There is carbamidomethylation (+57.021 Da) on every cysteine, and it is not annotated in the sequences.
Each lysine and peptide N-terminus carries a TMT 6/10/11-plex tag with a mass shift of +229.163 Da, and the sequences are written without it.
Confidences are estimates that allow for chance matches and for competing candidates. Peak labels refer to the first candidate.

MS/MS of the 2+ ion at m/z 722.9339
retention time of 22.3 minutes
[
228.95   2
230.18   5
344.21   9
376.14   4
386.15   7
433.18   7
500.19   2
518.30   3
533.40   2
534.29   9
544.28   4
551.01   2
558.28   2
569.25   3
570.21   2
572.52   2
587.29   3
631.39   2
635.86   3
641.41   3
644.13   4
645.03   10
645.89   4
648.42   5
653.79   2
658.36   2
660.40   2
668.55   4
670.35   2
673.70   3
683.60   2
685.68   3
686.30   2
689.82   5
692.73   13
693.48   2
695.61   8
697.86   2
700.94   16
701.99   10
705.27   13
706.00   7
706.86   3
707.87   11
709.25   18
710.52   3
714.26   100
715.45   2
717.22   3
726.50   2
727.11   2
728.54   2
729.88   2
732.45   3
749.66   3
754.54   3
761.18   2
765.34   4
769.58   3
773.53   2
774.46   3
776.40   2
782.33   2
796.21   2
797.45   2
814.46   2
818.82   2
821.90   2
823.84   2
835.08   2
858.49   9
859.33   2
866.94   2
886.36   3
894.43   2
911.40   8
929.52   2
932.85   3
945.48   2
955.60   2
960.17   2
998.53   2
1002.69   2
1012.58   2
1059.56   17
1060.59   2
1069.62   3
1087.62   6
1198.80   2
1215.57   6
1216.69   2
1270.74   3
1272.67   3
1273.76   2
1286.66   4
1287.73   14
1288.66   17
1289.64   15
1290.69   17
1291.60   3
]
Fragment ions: 376.14 = y_1+, 386.15 = b_1+, 433.18 = y_2+, 534.29 = y_3+, 569.25 = b_4-H2O+, 587.29 = b_4+, 648.42 = y_4+, 714.26 = prec-H2O++, 858.49 = y_6+, 859.33 = y_6+ iso1, 894.43 = b_7-NH3+, 911.40 = b_7+, 945.48 = y_7+, 1012.58 = b_8+, 1059.56 = y_9+, 1060.59 = y_9+ iso1, 1069.62 = b_9+
Best hit: RGGSPLNTGK
Confidence: 0.99
Mods: only the fixed ones | Chemical formula: C56[13C]8H111N17[15N]2O18 | Intensity explained: 34% | Backbone bonds with an ion: 7 of 9 | Protein match: Collagen alpha-3(VI) chain (COL6A3, P12111) | Protein positions: 1509-1518 | Protein's organism: Homo sapiens | Precursor neutral mass: 1443.853 Da | Specificity: one end was not made by the enzyme | Order not fixed by the main ion series: P5-L6

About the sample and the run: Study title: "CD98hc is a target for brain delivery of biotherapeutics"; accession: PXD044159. Organism of origin: Homo sapiens. Digestion: trypsin. MS instrument: Orbitrap Fusion | fragmentation: CID. Expect fragment mass errors of up to 0.5 m/z.